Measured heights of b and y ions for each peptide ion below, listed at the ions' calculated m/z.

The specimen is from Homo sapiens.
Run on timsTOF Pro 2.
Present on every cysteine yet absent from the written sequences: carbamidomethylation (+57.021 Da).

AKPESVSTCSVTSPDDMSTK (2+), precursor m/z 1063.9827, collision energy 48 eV
793.340  999 y7
880.372  724 y8
981.419  871 y9
1167.520  806 y11
1247.594  623 b12

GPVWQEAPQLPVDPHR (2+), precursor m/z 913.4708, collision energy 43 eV
409.231  965 y3
440.229  267 b4
524.258  307 y4
568.288  454 b5
623.326  494 y5
697.330  590 b6
720.379  965 y6
768.367  851 b7
833.463  471 y7
961.521  284 y8
993.479  551 b9
1058.574  999 y9
1106.563  238 b10
1129.611  568 y10
1258.654  505 y11
1302.684  619 b12
1386.712  511 y12
1417.711  284 b13

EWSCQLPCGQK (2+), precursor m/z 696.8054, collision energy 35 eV
316.129  376 b2
332.193  547 y3
403.161  466 b3
589.276  999 y5
691.250  419 b5
702.360  476 y6
804.334  247 b6
830.419  614 y7
990.450  937 y8
1077.482  461 y9

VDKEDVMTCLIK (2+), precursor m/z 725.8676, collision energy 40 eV
260.197  209 y2
343.198  294 b3
373.281  367 y3
472.240  591 b4
533.312  626 y4
587.267  310 b5
634.359  313 y5
686.336  171 b6
765.400  999 y6
817.376  474 b7
864.468  250 y7
918.424  145 b8
979.495  547 y8
1108.538  471 y9
1191.538  218 b10
1236.633  272 y10
1351.660  117 y11

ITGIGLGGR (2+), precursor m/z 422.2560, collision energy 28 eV
402.246  854 y4
442.266  999 b5
459.267  876 y5
629.373  717 y7
730.421  999 y8

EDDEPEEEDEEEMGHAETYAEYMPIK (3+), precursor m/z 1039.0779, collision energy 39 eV
360.104  733 b3
489.146  741 b4
755.356  658 y13^2+
844.284  616 b7
851.433  999 y7
1115.544  300 y9
1136.475  791 y19^2+
1314.044  450 y22^2+

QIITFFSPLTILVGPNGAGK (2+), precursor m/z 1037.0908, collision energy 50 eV
242.150  568 b2
355.234  542 b3
456.282  715 b4
543.289  956 y6
600.310  913 y7
603.350  508 b5
699.378  715 y8
750.419  680 b6
812.462  491 y9
837.451  439 b7
1026.594  999 y11
1139.678  534 y12
1236.731  577 y13
1323.763  792 y14

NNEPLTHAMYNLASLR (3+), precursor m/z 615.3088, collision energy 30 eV
358.136  326 b3
375.235  296 y3
446.272  380 y4
559.356  999 y5
586.264  333 b10^2+
588.303  468 y10^2+
638.827  256 y11^2+
673.399  443 y6
695.369  593 y12^2+
743.895  450 y13^2+
808.417  384 y14^2+
836.462  446 y7
967.503  439 y8
1008.457  241 b9
1038.540  234 y9
1175.599  355 y10